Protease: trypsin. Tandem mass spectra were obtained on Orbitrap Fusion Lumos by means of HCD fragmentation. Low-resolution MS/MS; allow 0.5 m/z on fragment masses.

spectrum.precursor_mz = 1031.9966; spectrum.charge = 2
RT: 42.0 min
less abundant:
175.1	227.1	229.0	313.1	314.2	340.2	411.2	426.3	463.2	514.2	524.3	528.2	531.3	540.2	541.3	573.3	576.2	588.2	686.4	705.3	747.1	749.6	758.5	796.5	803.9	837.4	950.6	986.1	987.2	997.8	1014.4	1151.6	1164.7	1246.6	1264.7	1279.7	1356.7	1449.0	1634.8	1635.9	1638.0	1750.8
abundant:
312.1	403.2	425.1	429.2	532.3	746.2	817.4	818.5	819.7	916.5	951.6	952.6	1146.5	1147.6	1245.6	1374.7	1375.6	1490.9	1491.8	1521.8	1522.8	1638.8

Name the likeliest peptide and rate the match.
EALDLFEVDDVGLDEIDR 0.99

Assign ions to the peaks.
175.1	y1
314.2	b3
403.2	y3
411.2	b4-H2O
429.2	b4
514.2	y4-H2O or a5
524.3	b5-H2O
532.3	y4
817.4	y7
916.5	y8
1014.4	b9-H2O or y9-NH3
1146.5	y10
1245.6	y11
1246.6	b11
1356.7	y12-H2O
1374.7	y12
1375.6	y12+i
1521.8	y13
1522.8	y13+i
1634.8	y14
1635.9	y14+i